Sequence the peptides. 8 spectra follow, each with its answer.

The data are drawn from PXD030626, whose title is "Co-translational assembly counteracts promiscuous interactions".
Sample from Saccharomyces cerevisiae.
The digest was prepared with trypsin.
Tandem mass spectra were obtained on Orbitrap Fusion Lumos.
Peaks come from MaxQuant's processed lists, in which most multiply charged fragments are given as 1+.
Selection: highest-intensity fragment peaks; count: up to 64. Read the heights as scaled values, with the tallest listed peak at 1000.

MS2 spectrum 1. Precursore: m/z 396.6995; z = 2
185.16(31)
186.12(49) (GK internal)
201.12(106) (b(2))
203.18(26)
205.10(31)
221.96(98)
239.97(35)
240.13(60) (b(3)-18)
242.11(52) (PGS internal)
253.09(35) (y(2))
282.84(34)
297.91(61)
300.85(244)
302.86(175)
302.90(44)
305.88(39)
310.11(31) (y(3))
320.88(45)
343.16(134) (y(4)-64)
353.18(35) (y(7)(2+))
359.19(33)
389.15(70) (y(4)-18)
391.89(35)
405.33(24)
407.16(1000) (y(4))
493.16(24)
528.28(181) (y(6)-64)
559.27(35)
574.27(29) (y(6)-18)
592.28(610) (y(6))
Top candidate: SLGKPGSM(ox)
Probability: 99%
Could also be: none in contention
Mass error: -0.4 ppm
Backbone bonds with an ion: 5 of 7
Protein: Acetyl-CoA carboxylase (ACC1, Q00955)
Protein positions: 1471-1478
Taxon: Saccharomyces cerevisiae

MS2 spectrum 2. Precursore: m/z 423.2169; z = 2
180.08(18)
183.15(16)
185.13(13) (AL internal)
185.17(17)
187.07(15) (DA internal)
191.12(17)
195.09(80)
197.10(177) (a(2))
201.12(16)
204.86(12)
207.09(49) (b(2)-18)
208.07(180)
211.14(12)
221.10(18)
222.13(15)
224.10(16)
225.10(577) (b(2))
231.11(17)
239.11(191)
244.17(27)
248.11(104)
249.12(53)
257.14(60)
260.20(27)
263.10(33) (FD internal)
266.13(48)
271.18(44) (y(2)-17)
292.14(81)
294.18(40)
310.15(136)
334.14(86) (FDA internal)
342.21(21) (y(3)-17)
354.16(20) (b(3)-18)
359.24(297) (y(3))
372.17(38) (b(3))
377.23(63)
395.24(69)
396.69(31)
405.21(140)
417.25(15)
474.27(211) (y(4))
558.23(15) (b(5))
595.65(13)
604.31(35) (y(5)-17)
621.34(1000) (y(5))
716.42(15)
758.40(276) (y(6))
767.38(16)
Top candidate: SHFDALR
Probability: 99%
Could also be: none in contention
Mass error: +0.1 ppm
Backbone bonds with an ion: 5 of 6
Protein: Nucleoporin NSP1 (NSP1, P14907)
Protein positions: 799-805
Taxon: Saccharomyces cerevisiae

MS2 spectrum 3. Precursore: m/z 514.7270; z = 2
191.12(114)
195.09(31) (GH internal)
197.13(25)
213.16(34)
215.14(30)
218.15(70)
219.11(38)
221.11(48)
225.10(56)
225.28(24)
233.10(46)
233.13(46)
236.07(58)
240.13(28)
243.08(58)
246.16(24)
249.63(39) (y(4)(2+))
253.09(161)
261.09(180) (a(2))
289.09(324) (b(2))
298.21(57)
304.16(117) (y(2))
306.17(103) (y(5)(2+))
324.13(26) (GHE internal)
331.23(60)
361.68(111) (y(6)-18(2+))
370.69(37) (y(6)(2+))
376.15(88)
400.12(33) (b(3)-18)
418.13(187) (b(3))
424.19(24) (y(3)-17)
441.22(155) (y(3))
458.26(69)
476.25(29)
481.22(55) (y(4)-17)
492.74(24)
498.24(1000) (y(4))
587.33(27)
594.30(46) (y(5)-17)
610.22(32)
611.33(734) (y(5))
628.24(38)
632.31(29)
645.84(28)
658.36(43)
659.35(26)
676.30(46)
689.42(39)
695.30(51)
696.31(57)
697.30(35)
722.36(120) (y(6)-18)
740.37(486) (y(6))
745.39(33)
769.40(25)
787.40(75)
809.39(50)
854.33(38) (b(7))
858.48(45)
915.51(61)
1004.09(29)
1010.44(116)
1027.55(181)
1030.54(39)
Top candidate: (fo)-EMELGHER
Probability: 85%
Could also be: none in contention
Mass error: +0.1 ppm
Backbone bonds with an ion: 6 of 7
Protein: Methionine--tRNA ligase, cytoplasmic (MES1, P00958)
Protein positions: 629-636
Taxon: Saccharomyces cerevisiae

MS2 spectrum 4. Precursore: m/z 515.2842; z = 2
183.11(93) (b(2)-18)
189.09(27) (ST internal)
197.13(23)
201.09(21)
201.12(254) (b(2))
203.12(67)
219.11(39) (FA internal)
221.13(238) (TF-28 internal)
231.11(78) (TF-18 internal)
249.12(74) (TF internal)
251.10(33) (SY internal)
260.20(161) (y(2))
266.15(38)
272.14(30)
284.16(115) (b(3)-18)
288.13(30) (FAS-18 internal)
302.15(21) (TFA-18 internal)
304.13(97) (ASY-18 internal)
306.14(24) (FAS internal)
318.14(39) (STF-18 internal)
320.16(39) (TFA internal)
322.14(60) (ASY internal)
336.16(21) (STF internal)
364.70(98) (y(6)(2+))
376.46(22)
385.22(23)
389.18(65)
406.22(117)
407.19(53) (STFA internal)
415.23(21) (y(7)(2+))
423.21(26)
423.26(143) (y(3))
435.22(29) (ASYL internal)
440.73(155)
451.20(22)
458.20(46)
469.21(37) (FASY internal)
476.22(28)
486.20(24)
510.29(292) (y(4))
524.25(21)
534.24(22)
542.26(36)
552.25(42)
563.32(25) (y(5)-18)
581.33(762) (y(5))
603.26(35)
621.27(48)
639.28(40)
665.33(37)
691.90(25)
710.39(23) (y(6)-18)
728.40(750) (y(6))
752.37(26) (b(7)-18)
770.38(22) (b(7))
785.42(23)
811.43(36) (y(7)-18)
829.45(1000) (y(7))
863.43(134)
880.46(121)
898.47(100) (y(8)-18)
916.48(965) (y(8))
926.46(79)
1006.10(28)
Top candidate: LSTFASYLK
Probability: 99%
Could also be: none in contention
Mass error: -0.4 ppm
Backbone bonds with an ion: 7 of 8

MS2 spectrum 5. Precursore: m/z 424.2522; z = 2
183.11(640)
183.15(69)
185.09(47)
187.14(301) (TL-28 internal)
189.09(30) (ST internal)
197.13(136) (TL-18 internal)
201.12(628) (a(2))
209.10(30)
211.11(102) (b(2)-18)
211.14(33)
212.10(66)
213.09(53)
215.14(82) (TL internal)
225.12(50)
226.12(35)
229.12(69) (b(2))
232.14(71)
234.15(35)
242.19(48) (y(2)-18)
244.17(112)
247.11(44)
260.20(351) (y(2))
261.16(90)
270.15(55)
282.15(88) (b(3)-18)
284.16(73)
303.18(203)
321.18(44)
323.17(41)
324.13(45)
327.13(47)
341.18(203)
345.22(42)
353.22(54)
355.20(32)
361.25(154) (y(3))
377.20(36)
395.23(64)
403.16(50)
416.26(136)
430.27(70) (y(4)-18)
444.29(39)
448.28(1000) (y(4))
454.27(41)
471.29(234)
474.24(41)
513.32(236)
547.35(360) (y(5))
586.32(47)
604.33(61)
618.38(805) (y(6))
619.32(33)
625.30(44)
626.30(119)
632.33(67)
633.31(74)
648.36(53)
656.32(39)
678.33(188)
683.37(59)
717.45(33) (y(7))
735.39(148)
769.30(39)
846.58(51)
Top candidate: EVAVSTLK as its M+1 isotope
Probability: 99%
Could also be: none in contention
Backbone bonds with an ion: 6 of 7
Protein: Periodic tryptophan protein 2 (PWP2, P25635)
Protein positions: 529-536
Taxon: Saccharomyces cerevisiae

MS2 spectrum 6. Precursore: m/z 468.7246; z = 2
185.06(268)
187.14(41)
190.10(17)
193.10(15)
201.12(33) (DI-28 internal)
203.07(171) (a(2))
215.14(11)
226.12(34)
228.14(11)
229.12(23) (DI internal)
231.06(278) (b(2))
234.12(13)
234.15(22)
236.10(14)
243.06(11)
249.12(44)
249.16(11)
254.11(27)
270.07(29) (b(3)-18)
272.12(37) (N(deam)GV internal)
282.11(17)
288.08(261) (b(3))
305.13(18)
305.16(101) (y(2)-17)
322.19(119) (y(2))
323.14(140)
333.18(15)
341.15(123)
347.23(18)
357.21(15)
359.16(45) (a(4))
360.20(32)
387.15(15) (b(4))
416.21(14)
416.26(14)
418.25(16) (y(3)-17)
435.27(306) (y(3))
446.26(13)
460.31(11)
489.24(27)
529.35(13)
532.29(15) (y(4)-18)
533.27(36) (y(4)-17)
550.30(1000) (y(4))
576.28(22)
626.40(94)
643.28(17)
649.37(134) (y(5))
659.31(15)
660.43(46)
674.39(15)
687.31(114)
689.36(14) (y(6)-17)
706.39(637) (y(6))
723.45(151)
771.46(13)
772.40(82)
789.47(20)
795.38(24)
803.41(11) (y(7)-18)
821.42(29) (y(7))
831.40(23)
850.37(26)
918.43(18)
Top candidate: DN(deam)GVDIFR
Probability: 98%
Could also be: none in contention
Mass error: -0.2 ppm
Backbone bonds with an ion: 6 of 7

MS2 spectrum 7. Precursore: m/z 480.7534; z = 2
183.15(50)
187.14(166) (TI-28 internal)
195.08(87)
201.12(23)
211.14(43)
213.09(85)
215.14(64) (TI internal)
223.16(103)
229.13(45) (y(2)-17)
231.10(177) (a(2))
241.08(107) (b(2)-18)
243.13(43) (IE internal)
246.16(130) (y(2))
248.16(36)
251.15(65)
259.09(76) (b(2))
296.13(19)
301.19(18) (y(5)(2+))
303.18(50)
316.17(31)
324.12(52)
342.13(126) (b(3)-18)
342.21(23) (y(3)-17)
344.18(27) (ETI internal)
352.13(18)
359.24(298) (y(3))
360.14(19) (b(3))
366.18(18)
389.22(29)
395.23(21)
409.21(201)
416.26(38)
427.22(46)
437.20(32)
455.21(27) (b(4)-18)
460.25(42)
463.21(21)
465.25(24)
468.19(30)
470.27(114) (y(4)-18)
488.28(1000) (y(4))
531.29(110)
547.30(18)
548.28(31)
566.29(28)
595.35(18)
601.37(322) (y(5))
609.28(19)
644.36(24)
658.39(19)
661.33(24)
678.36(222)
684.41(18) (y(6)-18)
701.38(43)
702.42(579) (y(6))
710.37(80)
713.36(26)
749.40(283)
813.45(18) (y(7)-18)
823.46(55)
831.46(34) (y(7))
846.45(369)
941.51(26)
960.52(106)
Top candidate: EETIELAR
Probability: 99%
Could also be: none in contention
Mass error: -0.1 ppm
Backbone bonds with an ion: 6 of 7
Protein: Clathrin heavy chain (CHC1, P22137)
Protein positions: 434-441
Taxon: Saccharomyces cerevisiae

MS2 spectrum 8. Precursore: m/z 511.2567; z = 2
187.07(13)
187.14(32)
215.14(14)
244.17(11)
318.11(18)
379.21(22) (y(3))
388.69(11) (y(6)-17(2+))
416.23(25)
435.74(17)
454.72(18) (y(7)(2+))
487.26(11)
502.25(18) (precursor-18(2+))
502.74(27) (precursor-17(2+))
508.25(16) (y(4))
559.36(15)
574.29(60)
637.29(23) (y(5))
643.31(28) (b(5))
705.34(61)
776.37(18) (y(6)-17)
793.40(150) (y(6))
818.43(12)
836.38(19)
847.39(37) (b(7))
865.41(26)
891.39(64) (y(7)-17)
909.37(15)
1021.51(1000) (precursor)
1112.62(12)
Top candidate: IDREEFGR
Probability: 99%
Could also be: none in contention
Mass error: -0.0 ppm
Backbone bonds with an ion: 6 of 7
Protein: ARF guanine-nucleotide exchange factor 2 (GEA2, P39993)
Protein positions: 539-546
Taxon: Saccharomyces cerevisiae